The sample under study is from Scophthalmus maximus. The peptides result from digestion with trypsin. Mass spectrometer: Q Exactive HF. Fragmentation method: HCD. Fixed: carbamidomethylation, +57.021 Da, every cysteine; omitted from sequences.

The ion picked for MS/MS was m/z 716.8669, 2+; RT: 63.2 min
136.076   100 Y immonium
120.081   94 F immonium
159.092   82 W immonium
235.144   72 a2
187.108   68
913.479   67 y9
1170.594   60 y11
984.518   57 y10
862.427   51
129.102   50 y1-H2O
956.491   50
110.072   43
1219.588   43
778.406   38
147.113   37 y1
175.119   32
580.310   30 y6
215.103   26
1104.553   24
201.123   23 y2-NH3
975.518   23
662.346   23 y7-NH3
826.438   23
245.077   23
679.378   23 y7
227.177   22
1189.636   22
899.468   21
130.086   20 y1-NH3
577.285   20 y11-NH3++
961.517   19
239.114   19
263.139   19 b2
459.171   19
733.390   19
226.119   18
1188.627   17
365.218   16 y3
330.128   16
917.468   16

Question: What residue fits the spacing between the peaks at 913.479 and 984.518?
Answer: Difference 71.039, in line with alanine (A) (residue mass 71.037).

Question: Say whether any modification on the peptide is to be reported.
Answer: Negative.

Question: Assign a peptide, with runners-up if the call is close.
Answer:
* YVWASFVGGTFAK [99%]
Looks chimeric with: DVDEIEAWISEK [z=2] - b2 = 215.103; b3 = 330.128; b4 = 459.171; y6 = 733.390; y7 = 862.427; y8 = 975.518; y9 = 1104.553; y10 = 1219.588